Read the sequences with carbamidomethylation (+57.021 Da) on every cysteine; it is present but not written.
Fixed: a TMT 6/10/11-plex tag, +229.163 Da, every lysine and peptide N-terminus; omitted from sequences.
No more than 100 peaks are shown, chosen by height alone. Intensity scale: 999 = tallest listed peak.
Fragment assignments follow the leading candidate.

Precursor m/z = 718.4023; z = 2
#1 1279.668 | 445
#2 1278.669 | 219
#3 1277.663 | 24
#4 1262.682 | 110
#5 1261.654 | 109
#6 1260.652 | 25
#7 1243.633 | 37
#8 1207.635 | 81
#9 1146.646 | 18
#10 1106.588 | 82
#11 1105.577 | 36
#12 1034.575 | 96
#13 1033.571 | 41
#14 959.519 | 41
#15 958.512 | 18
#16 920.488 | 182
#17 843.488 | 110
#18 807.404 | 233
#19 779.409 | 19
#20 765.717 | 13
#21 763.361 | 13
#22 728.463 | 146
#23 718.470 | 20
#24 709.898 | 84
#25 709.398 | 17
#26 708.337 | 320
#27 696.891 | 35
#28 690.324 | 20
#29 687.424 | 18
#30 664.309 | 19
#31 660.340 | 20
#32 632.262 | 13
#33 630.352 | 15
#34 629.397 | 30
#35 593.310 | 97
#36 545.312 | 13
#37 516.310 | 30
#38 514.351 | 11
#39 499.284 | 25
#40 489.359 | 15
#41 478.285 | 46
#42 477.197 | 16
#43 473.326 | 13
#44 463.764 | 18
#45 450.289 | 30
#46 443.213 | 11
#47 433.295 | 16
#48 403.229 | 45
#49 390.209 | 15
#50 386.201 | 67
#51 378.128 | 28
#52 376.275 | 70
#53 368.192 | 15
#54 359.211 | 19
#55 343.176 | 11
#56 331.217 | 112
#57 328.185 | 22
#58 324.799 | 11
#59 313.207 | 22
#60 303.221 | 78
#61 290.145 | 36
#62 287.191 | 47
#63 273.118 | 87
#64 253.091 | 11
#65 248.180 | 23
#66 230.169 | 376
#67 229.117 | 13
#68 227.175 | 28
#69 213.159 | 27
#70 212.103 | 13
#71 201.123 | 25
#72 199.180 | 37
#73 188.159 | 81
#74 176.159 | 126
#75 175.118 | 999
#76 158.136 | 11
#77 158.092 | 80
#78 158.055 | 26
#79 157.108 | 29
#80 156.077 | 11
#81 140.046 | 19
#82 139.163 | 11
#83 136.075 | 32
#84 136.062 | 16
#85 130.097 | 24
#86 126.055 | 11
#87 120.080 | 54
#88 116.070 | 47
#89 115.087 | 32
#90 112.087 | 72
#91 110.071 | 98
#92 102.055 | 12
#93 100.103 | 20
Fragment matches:
* 175.12 = y1
* 290.15 = y2
* 403.23 = y3
* 516.31 = y4
* 629.40 = y5
* 728.46 = y6
* 843.49 = y7
* 958.51 = y8
* 1105.58 = y9
* 331.22 = b1
* 478.29 = b2
* 593.31 = b3
* 708.34 = b4
* 807.40 = b5
* 920.49 = b6
* 1033.57 = b7
* 1146.65 = b8
* 157.11 = y1-H2O
* 158.09 = y1-NH3
* 273.12 = y2-NH3
* 386.20 = y3-NH3
* 499.28 = y4-NH3
* 690.32 = b4-H2O
* 303.22 = a1
* 450.29 = a2
* 779.41 = a5
* 709.40 = p-H2O^2
* 199.18 = II-CO internal
* 201.12 = LD-CO internal
* 213.16 = VI internal
* 227.18 = II internal
* 229.12 = LD internal
* 328.19 = DVI internal
* 378.13 = FDD internal
* 443.21 = DDVI internal
* 477.20 = FDDV internal
* 112.09 = immonium R-NH3
* 120.08 = immonium F
* 230.17 = cleaved tag
What it could be:
1. TFDDVIILDR	high
Mods: only the fixed ones
Calculated mass: 1434.7921 Da
Matched intensity: 60%
Backbone bonds with an ion: 9 of 9
Protein: F5/8 type C domain-containing protein (NEMVEDRAFT_v1g240756, A7RUB8)
Protein's organism: Nematostella vectensis
Neutral mass: 1434.790 Da
Residues the ladder does not order: none

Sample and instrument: The sample comes from Nematostella vectensis. Digested with trypsin. MS/MS acquired on Q Exactive.